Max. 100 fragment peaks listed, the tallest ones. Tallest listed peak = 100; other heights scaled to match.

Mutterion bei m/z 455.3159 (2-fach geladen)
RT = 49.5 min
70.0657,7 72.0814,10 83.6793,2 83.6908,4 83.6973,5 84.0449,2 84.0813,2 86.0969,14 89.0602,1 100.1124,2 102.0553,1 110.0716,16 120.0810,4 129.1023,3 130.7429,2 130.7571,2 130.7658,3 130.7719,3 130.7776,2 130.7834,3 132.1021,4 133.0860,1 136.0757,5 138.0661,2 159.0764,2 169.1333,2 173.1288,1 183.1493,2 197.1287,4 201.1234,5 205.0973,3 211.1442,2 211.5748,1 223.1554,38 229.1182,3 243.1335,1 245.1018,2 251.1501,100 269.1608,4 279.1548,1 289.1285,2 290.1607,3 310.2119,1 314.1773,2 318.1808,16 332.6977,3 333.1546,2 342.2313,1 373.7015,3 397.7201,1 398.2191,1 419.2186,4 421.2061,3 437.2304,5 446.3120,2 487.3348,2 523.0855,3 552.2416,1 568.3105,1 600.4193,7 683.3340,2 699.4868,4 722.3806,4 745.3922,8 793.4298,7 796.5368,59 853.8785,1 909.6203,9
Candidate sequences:
* IPVIKRAL [99%]
Molecular formula: C43H80N12O9
Theoretical neutral mass: 908.6171 Da
Explained intensity: 29%
Cleavages seen: 5 of 7
Source protein: Rho-related BTB domain-containing protein 3 (RHOBTB3, O94955)
Location: 116-123
Taxon: Homo sapiens
Marked peaks: y7 796.54; L/I immonium 86.10; V immonium 72.08; precursor 909.62; P immonium 70.07; y5 600.42; y6 699.49; y1 132.10; b2 211.14; precursor-H2O++ 446.31; y4 487.33; a2 183.15; K-NH3 immonium 84.08; b3 310.21

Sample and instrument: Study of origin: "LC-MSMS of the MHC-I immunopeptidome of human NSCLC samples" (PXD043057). The analysed material came from Homo sapiens. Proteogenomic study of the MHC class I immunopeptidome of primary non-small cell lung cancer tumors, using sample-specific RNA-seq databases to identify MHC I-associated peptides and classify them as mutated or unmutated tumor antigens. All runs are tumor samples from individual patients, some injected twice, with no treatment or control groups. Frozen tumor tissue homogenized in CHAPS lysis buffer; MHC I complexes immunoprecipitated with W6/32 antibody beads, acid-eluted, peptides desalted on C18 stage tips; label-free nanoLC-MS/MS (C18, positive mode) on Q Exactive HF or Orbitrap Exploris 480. Conditions of this sample: material: lung tumor tissue; clinical group: non-small cell lung carcinoma; extract: MHC class I immunoprecipitation (W6/32), eluted peptides. Prep note: protease digestion skipped.